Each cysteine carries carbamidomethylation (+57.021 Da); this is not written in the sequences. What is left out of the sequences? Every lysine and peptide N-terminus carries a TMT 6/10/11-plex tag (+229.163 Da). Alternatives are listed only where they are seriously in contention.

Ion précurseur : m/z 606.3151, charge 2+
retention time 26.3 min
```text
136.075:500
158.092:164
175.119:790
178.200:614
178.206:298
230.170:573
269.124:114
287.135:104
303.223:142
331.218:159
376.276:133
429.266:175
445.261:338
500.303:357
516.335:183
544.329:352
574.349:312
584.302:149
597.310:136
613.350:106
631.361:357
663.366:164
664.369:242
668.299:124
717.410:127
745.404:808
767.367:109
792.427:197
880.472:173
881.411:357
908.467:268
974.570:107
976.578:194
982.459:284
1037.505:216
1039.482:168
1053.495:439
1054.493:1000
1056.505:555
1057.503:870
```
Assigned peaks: [(175.119, "y1 +R"), (668.299, "y5"), (767.367, "y6 +V"), (881.411, "y7 +N"), (331.218, "b1 +T"), (445.261, "b2 +N"), (544.329, "b3 +V"), (631.361, "b4 +S"), (745.404, "b5 +N"), (908.467, "b6 +Y"), (1037.505, "b7 +E"), (158.092, "y1-NH3"), (287.135, "y2-NH3"), (613.350, "b4-H2O"), (303.223, "a1"), (516.335, "a3"), (717.410, "a5"), (880.472, "a6"), (597.310, "prec-H2O++"), (136.075, "immonium Y"), (230.170, "whole tag")]
Best hit: TNVSNYER - firm, 99%
Monoisotopic mass: 1210.6145 Da
Error: +0.9 ppm
Explained intensity: 49%
Backbone bonds with an ion: 7 of 7
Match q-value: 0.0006
From protein: Retinol dehydrogenase 7 (Rdh7, O88451)
Location: 210-217
Species: Mus musculus
Precursor neutral mass: 1210.616 Da

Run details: The origin of the sample is Mus musculus. Recorded for this sample: run type: fraction series; material: liver; genotype: Hlcs floxed; time: 24 h fasted; tmt mix: eGFP-injected control and iCre-injected Hlcs liver knockout; fraction: 8. Enzyme: trypsin. Fragmentation was carried out by HCD, with Orbitrap Fusion Lumos as the instrument.